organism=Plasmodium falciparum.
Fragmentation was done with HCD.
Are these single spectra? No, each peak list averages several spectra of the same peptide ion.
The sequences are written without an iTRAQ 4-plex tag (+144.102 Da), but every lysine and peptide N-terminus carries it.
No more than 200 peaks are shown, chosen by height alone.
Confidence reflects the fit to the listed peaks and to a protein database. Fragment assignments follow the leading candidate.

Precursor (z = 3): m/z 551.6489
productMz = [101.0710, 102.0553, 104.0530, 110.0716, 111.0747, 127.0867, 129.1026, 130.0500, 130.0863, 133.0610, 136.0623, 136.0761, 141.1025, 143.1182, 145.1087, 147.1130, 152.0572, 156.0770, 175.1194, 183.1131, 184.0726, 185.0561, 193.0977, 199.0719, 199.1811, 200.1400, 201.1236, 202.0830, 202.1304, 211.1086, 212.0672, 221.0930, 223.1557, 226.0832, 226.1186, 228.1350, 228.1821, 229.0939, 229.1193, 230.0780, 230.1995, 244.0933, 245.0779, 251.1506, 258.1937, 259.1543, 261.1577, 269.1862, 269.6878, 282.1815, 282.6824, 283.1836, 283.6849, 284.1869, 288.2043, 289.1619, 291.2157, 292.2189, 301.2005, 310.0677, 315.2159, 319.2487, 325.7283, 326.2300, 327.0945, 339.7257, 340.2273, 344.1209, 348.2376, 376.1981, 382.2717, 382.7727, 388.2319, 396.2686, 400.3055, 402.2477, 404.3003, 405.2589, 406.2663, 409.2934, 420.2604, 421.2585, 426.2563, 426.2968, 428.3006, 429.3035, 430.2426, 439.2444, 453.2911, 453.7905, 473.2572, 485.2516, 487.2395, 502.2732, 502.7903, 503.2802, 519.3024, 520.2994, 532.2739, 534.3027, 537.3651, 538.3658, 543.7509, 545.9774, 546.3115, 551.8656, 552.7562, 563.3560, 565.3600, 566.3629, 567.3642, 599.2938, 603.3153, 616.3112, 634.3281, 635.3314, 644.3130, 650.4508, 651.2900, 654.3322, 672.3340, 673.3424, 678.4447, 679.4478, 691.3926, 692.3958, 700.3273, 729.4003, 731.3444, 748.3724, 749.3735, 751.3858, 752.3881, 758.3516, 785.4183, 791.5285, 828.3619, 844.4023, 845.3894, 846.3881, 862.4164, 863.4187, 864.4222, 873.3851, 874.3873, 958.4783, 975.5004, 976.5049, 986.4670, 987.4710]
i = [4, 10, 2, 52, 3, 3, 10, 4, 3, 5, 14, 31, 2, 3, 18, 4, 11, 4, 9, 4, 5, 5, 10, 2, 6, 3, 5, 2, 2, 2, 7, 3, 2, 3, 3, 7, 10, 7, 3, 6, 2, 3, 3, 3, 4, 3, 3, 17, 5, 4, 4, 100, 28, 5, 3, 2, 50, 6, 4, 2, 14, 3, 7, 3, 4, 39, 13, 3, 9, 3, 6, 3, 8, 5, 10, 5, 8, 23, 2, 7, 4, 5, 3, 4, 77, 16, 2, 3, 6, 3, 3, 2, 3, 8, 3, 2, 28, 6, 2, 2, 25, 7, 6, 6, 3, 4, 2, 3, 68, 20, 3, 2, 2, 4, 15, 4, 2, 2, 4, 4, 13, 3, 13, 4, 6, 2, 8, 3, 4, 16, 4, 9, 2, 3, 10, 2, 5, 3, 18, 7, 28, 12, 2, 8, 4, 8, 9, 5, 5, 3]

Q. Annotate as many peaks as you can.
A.
  110.07 imm H
  111.07 imm H iso1
  145.11 tag ion
  200.14 int IN-CO
  202.08 int ND-CO
  202.13 b1
  223.16 int LH-CO
  228.14 int IN
  229.09 int NN
  230.08 int ND
  251.15 int LH
  283.18 b4 2+
  283.68 b4 2+ iso1
  284.19 b4 2+ iso2
  291.22 y1
  292.22 y1 iso1
  315.22 b2
  339.73 b5 2+
  340.23 b5 2+ iso1
  344.12 int NND
  388.23 y2-NH3
  396.27 b6 2+
  400.31 a3
  405.26 y2
  406.27 y2 iso1
  428.30 b3
  429.30 b3 iso1
  453.29 b7 2+
  453.79 b7 2+ iso1
  502.27 y3-NH3
  503.28 y3-NH3 iso1
  519.30 y3
  520.30 y3 iso1
  537.37 a4
  538.37 a4 iso1
  545.98 precursor-NH3 3+
  546.31 precursor-NH3 3+ iso1
  565.36 b4
  566.36 b4 iso1
  567.36 b4 iso2
  616.31 y4-H2O
  634.33 y4
  635.33 y4 iso1
  650.45 a5
  678.44 b5
  679.45 b5 iso1
  731.34 y5-NH3
  748.37 y5
  749.37 y5 iso1
  791.53 b6
  844.40 y6-H2O
  845.39 y6-NH3
  846.39 y6-NH3 iso1
  862.42 y6
  863.42 y6 iso1
  864.42 y6 iso2
  958.48 y7-NH3
  975.50 y7
  976.50 y7 iso1

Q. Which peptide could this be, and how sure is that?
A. GLLHLINNDNNK
Estimated confidence: firm

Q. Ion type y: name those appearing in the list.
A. y1, y2, y3, y4, y5, y6 and y7.

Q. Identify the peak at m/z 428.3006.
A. m/z 428.3006 is due to b3, that is, the first 3 residues (GLL), charge 1+.